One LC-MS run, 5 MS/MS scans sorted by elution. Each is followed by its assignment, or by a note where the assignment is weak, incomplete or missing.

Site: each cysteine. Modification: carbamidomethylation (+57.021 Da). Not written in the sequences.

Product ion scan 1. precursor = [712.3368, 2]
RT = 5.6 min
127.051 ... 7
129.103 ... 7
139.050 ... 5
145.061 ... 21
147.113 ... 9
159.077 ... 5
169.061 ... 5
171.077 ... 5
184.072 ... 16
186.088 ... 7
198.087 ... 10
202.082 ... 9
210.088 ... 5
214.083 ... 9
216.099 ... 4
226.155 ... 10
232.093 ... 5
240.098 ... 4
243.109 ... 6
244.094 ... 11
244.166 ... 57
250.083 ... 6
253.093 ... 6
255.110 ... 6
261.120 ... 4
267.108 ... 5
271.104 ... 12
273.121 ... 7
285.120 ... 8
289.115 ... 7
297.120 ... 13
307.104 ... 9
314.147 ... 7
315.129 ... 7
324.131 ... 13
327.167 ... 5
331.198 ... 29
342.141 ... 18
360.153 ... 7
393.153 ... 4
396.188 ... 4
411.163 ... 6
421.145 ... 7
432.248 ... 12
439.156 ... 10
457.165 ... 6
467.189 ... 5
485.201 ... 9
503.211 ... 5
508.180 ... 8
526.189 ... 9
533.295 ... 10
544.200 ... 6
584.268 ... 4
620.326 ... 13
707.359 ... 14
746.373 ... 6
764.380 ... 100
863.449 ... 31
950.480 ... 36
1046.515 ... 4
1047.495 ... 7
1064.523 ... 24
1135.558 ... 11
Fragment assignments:
  127.051 b2-H2O
  129.103 y1-H2O
  145.061 b2
  147.113 y1
  159.077 internal SA
  184.072 b3-H2O
  186.088 internal AN
  198.087 internal GSA-H2O
  202.082 b3
  214.083 internal SGS-H2O
  216.099 internal GSA
  226.155 y2-H2O
  232.093 internal SGS
  244.166 y2
  255.110 internal SAN-H2O
  261.120 a4
  271.104 b4-H2O
  273.121 internal SAN
  289.115 b4
  331.198 y3
  342.141 b5-H2O
  360.153 b5
  432.248 y4
  457.165 b6-NH3
  533.295 y5
  544.200 b7-NH3
  620.326 y6
  707.359 y7
  746.373 y8-H2O
  764.380 y8
  863.449 y9
  950.480 y10
  1046.515 y11-H2O
  1047.495 y11-NH3
  1064.523 y11
  1135.558 y12
Suggested sequence: GSGSANSVGSSTTSPK (75%)

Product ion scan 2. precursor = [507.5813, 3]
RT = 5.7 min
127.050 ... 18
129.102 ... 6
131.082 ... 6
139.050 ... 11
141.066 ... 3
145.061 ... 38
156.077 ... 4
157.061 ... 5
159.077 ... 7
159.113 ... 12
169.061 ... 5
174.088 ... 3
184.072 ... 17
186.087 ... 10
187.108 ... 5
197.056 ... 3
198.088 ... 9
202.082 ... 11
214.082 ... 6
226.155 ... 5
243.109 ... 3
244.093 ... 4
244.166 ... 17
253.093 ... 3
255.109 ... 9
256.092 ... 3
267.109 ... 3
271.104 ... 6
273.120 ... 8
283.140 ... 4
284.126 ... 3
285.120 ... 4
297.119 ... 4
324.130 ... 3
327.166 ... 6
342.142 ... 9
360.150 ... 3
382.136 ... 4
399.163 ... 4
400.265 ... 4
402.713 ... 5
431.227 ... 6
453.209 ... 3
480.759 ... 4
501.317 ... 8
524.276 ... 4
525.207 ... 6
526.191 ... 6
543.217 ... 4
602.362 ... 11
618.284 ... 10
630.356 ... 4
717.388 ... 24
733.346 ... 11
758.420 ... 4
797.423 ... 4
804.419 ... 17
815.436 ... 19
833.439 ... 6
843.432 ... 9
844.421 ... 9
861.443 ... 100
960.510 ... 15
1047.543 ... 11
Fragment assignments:
  127.050 b2-H2O
  129.102 y1-H2O
  131.082 internal SA-CO
  141.066 internal SA-H2O
  145.061 b2
  159.077 internal SA
  159.113 internal SV-CO
  174.088 a3
  184.072 b3-H2O
  186.087 internal AN
  187.108 internal SV
  202.082 b3
  226.155 y2-H2O
  244.166 y2
  255.109 internal SAN-H2O
  271.104 b4-H2O
  273.120 internal SAN
  342.142 b5-H2O
  360.150 b5
  400.265 y3
  402.713 y7^2+
  431.227 y8^2+
  480.759 y9^2+
  501.317 y4
  524.276 y10^2+
  543.217 b7-H2O
  602.362 y5
  717.388 y6
  804.419 y7
  843.432 y8-H2O
  844.421 y8-NH3
  861.443 y8
  960.510 y9
  1047.543 y10
Suggested sequence: GSGSANSVGSS[Formyl]TTRPK (60%); GSGSANSVGSST[Formyl]TRPK (25%)
The site of the modification is ambiguous.

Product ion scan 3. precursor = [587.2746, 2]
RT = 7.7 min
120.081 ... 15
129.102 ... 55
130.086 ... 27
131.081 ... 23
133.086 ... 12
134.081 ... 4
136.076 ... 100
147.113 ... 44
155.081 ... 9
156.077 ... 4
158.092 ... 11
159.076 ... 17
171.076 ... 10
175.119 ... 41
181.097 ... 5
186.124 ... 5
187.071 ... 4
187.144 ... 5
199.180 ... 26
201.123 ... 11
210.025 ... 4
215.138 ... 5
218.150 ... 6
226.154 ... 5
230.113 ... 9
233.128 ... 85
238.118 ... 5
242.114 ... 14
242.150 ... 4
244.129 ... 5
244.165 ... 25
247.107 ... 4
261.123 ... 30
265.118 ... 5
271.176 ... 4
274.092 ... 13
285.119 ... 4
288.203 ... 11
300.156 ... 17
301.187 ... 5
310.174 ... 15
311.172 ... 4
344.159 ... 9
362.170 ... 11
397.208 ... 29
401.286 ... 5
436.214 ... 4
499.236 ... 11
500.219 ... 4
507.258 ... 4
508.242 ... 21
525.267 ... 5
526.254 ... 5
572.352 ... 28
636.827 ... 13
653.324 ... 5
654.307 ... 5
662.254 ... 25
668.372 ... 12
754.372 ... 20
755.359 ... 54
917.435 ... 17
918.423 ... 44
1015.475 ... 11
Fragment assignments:
  129.102 y1-H2O
  130.086 y1-NH3
  131.081 a2
  136.076 immonium Y
  147.113 y1
  159.076 b2
  238.118 b3-H2O
  310.174 y2
  344.159 internal TPY-H2O
  362.170 internal TPY
  397.208 y3
  499.236 y8-H2O^2+
  507.258 y4-H2O
  508.242 y8^2+
  525.267 y4
  654.307 y5
  755.359 y6
  918.423 y7
  1015.475 y8
Suggested sequence: GTPYTQ[Deamidated]QSYK (85%); GTPYTQQ[Deamidated]SYK (10%)
The site of the modification is ambiguous.
Precursor mass error: -0.3 ppm | Explained intensity: 47% | Bonds covered: 8 of 9

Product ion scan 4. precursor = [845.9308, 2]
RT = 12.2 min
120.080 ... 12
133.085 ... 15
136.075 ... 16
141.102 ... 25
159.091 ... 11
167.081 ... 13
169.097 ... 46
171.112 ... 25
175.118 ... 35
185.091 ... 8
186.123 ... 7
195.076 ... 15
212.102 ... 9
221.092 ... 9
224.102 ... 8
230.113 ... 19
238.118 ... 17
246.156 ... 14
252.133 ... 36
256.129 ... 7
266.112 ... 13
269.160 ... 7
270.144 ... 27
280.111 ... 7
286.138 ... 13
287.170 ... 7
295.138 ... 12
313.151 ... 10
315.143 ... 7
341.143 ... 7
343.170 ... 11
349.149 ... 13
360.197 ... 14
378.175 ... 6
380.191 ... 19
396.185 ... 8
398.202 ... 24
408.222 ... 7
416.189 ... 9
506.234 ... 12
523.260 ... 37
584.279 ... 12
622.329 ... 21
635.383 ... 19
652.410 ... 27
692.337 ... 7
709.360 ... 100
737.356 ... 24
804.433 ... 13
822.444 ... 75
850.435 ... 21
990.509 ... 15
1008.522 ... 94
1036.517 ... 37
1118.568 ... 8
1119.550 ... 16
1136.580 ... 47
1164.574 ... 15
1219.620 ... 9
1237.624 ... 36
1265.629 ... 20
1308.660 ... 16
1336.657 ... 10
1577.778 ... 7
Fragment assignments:
  136.075 immonium Y
  141.102 internal PA-CO
  159.091 immonium W
  169.097 internal PA
  171.112 b2
  175.118 y1
  212.102 internal TQ-H2O
  230.113 internal TQ
  246.156 y2
  252.133 internal PAT-H2O
  270.144 internal PAT
  286.138 b3
  315.143 internal QW
  341.143 internal GS[Formyl]PA
  343.170 y3-NH3
  349.149 internal YNA
  360.197 y3
  398.202 internal PATQ
  416.189 internal TQW
  506.234 y4-NH3
  523.260 y4
  584.279 internal PATQW
  622.329 y5
  692.337 y6-NH3
  709.360 y6
  804.433 y7-H2O
  822.444 y7
  990.509 y8-H2O
  1008.522 y8
  1118.568 y9-H2O
  1119.550 y9-NH3
  1136.580 y9
  1219.620 y10-H2O
  1237.624 y10
  1308.660 y11
  1577.778 y14
Suggested sequence: IGS[Formyl]PATQWISVYNAR (80%); [Formyl]-IGSPATQWISVYNAR (5%)
The site of the modification is ambiguous.

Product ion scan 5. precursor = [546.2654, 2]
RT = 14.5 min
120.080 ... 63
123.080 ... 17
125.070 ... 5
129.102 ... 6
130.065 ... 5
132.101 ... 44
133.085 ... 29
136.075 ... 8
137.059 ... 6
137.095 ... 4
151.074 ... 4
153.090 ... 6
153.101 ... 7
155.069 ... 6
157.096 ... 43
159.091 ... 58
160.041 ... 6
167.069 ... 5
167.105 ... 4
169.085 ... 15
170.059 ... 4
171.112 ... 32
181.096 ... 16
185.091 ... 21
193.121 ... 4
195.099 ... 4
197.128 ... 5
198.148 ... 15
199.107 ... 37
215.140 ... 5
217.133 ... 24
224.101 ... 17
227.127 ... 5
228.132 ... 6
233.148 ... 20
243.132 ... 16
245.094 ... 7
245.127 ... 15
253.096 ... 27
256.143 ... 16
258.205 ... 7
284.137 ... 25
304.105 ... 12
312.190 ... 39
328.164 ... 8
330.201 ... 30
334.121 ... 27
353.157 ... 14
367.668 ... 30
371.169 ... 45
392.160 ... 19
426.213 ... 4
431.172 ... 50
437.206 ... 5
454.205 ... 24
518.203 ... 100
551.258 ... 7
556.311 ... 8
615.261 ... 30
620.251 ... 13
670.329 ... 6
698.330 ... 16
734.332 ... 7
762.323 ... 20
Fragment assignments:
  120.080 immonium F
  132.101 y1
  157.096 a2
  159.091 immonium W
  171.112 internal PT-CO
  181.096 internal PT-H2O
  185.091 b2
  199.107 internal PT
  215.140 y2-H2O
  217.133 internal PF-CO
  233.148 y2
  245.094 internal M[Oxidation]P
  245.127 internal PF
  256.143 internal PW-CO
  284.137 internal PW
  312.190 y3-H2O
  330.201 y3
  334.121 internal WM[Oxidation]
  353.157 b3-H2O
  371.169 b3
  392.160 internal M[Oxidation]PF
  431.172 internal PWM[Oxidation]
  454.205 b4-CH4SO
  518.203 b4
  551.258 b5-CH4SO
  556.311 y5-H2O
  615.261 b5
  698.330 b6-CH4SO
  734.332 a6
  762.323 b6
Suggested sequence: SPWM[Oxidation]PFPTL (99%)
Precursor mass error: +0.5 ppm | Explained intensity: 73% | Bonds covered: 7 of 8 | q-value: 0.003

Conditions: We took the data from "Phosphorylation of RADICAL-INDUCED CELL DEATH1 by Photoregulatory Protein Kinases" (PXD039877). The analysed material came from Arabidopsis thaliana. Recorded for this sample: material: recombinant GST-RCD1 protein; treatment: in vitro kinase assay with GST-PPK3; extract: TiO2 phosphopeptide enrichment. Digestion of the proteins employed trypsin. Instrument: Q Exactive HF; fragmentation: HCD.